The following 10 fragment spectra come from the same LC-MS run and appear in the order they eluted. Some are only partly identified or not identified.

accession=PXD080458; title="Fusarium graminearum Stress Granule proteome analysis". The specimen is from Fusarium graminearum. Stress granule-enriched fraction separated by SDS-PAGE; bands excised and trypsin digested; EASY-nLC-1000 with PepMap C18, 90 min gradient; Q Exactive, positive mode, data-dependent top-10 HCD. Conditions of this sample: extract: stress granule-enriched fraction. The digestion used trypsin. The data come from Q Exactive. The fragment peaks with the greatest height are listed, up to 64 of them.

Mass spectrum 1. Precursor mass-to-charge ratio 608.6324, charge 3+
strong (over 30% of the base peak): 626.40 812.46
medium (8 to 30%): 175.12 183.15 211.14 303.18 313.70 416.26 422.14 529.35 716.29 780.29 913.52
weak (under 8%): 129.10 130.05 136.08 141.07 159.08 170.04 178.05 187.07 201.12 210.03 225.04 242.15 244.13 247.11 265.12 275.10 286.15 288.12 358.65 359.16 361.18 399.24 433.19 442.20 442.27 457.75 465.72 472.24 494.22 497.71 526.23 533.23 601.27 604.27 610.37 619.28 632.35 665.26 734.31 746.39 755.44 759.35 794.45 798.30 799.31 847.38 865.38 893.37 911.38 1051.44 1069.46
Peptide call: EYM[Oxidation]KDDITGEPLIQR - 99%
Bonds covered: 9 of 14
Taxon: Gibberella zeae
What each peak is: y5 626.40, y7 812.46, y5^2 313.70, y3 416.26, y4 529.35, b6-H2O 780.29, y8 913.52, y1 175.12, int. PL-CO 183.15, b3-H2O 422.14, int. PL 211.14, y2 303.18, a2 265.12, b6 798.30, int. GE 187.07, int. TG 159.08, y2-NH3 286.15, b7-H2O 893.37, y6 755.44, imm Y 136.08, b5-H2O 665.26, y7-H2O 794.45, b8-H2O^2 497.71, int. KDD 359.16, y3-NH3 399.24, int. TGE 288.12, int. KDDI 472.24, b7 911.38, b9 1069.46, int. KD 244.13, b2-H2O 275.10, b5-CH4SO 619.28, int. TG-H2O 141.07, b9-H2O 1051.44, int. IQ 242.15, b9-H2O^2 526.23

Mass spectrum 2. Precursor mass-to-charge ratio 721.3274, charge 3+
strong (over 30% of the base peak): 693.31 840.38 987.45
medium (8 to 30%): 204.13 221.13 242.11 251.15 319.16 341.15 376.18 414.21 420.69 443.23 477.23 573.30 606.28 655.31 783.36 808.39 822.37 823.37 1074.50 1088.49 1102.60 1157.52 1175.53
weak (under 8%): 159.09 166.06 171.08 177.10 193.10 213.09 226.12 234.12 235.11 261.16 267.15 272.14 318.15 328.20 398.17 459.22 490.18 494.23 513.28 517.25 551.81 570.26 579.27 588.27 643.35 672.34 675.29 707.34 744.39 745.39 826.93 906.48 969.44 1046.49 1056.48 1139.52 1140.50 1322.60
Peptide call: not identified

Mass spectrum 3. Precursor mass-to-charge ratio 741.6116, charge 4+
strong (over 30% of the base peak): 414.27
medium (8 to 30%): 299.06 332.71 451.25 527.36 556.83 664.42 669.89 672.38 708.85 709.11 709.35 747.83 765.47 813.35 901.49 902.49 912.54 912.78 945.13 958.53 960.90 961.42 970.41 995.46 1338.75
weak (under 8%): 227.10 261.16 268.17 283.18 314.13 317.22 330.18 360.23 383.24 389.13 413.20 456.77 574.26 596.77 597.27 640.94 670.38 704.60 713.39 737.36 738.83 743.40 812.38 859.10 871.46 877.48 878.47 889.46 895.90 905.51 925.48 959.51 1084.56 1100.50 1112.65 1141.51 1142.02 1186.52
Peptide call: MPC[Carbamidomethyl]GGVGHGGLYHSQSPESLFTHIPGLK - 90%
Bonds covered: 13 of 27
What each peak is: y4 414.27, y27^4 iso1 709.11, y7 765.47, y5 527.36, y8 912.54, b16^2 813.35, b19-H2O^2 960.90, y27^4 iso2 709.35, y12 1338.75, y6 664.42, y12^2 669.89, y27^4 708.85, y6^2 332.71, y10^2 556.83, int. SPE 314.13, y16^2 889.46, int. IPG 268.17, y8^2 456.77, int. PE 227.10, y10 1112.65, y20^2 1084.56, b3 389.13, b12 1186.52, y3 317.22, b22-H2O^2 1141.51, y13^2 713.39, y25^3 859.10, y7^2 383.24, parent-NH3^4 737.36

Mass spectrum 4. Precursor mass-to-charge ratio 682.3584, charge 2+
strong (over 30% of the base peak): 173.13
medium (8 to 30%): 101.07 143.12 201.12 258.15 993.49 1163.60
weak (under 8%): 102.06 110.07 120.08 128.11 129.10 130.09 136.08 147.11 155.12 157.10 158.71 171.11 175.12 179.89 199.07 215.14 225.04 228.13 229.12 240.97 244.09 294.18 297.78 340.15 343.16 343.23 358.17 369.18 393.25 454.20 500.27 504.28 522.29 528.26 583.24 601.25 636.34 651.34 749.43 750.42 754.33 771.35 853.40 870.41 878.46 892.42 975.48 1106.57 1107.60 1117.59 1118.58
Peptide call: unassigned

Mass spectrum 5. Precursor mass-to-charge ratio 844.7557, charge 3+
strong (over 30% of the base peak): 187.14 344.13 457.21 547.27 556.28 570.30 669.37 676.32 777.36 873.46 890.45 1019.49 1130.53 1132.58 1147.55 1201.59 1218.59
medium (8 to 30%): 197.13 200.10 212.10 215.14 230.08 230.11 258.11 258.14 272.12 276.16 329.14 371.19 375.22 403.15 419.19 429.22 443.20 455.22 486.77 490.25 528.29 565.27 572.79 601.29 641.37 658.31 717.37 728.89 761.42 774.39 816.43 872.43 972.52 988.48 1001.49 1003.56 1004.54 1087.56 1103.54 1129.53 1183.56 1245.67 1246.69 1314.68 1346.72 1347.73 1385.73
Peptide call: VPMDIIFGVDGGLAQELTEGDVEK - 95%
Bonds covered: 19 of 23
Taxon: Gibberella zeae
What each peak is: y7 777.36, y8 890.45, b12 1201.59, y9 1019.49, y5 547.27, b8 873.46, y6 676.32, y11 1218.59, b5 556.28, y10 1147.55, b6 669.37, int. PMDII 570.30, y10-NH3 1130.53, int. PMDI 457.21, int. PMD 344.13, int. LT-CO 187.14, b9 972.52, int. AQ 200.10, int. QE 258.11, y3 375.22, b7 816.43, int. PMDIIF 717.37, y2 276.16, y2-H2O 258.14, y10-H2O^2 565.27, int. AQE 329.14, y4 490.25, int. LT 215.14, b4 443.20, a5 528.29, y9-H2O 1001.49, y6-H2O 658.31, int. DGG 230.08, b10 1087.56, int. TEGD 403.15, a6 641.37, int. GVD 272.12, b14 1385.73, int. QE-CO 230.11, int. FGVD 419.19, b2 197.13, y10-H2O 1129.53, int. QEL 371.19, y8-H2O 872.43, b13 1314.68

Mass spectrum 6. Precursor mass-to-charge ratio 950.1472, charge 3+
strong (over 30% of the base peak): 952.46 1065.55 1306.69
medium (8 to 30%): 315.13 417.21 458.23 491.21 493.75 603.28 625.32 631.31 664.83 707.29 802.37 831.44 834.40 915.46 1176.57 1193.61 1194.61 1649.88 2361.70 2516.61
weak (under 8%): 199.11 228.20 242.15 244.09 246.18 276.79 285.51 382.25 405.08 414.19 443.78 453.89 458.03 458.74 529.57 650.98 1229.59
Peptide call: DVPTFADAQAIADQVIQLPTEYTDVK - 90%
Bonds covered: 7 of 25
Taxon: Gibberella zeae
What each peak is: y8 952.46, y9 1065.55, y11 1306.69, int. DAQ 315.13, int. PTEYTD 707.29, y10 iso1 1194.61, int. PTFA 417.21, y10 1193.61, int. PTFADA 603.28, y10-NH3 1176.57, int. PTEY 491.21, b6 631.31, y5 625.32, int. IQ 242.15, y2 246.18, int. DQ 244.09, int. PT 199.11

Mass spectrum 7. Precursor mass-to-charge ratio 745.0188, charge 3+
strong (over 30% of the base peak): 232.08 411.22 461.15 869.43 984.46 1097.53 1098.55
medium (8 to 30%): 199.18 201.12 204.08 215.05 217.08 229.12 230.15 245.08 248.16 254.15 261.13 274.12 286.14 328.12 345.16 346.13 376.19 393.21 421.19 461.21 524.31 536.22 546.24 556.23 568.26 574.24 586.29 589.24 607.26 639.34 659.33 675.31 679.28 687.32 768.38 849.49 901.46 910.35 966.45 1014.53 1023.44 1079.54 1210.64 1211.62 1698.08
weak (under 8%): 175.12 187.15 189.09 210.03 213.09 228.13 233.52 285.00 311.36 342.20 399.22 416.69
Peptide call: AC[Carbamidomethyl]LFDMDGLLLDTEDIYTK - 99%
Bonds covered: 13 of 18
Taxon: Gibberella zeae
What each peak is: y8 984.46, y9 1097.53, y3 411.22, y7 869.43, b2 232.08, int. DTED 461.15, y2 248.16, y5 639.34, y4 524.31, b8 910.35, int. C[Carbamidomethyl]LFD 536.22, y10 1210.64, y6 768.38, int. DTE 346.13, b3 345.16, b9 1023.44, int. DGL 286.14, y8-H2O 966.45, a2 204.08, b5 607.26, y9-H2O 1079.54, b5-H2O 589.24, int. LD 229.12, y2-H2O 230.15, int. LD-CO 201.12, int. LFD 376.19, int. DTE-H2O 328.12, int. C[Carbamidomethyl]LF 421.19, int. DT 217.08, int. ED 245.08, y3-H2O 393.21, int. LLD 342.20, int. DGLL 399.22, int. DT-CO 189.09

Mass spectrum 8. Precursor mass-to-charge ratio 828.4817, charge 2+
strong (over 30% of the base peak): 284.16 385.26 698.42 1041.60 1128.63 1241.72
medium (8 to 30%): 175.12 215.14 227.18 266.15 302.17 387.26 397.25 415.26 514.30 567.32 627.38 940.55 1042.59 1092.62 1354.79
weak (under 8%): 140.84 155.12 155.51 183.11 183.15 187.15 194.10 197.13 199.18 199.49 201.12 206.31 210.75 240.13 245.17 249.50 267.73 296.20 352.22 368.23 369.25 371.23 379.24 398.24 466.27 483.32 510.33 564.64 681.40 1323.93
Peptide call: LSTLLSTLEALEPLR - 99%
Bonds covered: 11 of 14
Taxon: Gibberella zeae
What each peak is: y10 1128.63, b3-H2O 284.16, y11 1241.72, y3 385.26, y9 1041.60, y6 698.42, y8 940.55, b4-H2O 397.25, b3 302.17, y4 514.30, b4 415.26, a4 387.26, y5 627.38, y1 175.12, int. TL 215.14, y12 1354.79, int. LL 227.18, y3-NH3 368.23, int. TL-CO 187.15, int. LL-CO 199.18, y6-NH3 681.40, b5-H2O 510.33, b2 201.12, int. TL-H2O 197.13, b2-H2O 183.11

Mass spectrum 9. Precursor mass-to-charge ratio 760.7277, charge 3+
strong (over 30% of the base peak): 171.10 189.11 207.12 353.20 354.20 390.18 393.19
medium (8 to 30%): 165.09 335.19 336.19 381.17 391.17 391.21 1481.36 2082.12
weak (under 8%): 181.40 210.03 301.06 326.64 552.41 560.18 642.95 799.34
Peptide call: no reliable match

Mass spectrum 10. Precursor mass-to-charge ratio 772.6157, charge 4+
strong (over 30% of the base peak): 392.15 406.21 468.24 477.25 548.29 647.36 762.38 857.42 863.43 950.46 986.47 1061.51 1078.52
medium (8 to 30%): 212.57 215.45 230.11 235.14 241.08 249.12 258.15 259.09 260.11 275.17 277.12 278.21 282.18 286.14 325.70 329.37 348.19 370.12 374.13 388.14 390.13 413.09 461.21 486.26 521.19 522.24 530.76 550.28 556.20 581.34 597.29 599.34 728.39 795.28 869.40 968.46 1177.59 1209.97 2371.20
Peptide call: ISVADLEEEIQEFEDYVQSTDVAAMQK - 99%
Bonds covered: 15 of 26
Taxon: Gibberella zeae
What each peak is: y9 950.46, b9 986.47, y4 477.25, y10 1078.52, y8 863.43, b5-H2O 468.24, y5 548.29, y3 406.21, y7 762.38, int. FED 392.15, b8 857.42, y6 647.36, b3-H2O 282.18, b6 599.34, b5 486.26, int. EF 277.12, y11 1177.59, y10-H2O^2 530.76, b9-H2O 968.46, b7 728.39, y2-NH3 258.15, int. EE-H2O 241.08, int. MQ 260.11, b6-H2O 581.34, int. EFED 521.19, int. EF-CO 249.12, int. EE 259.09, y2 275.17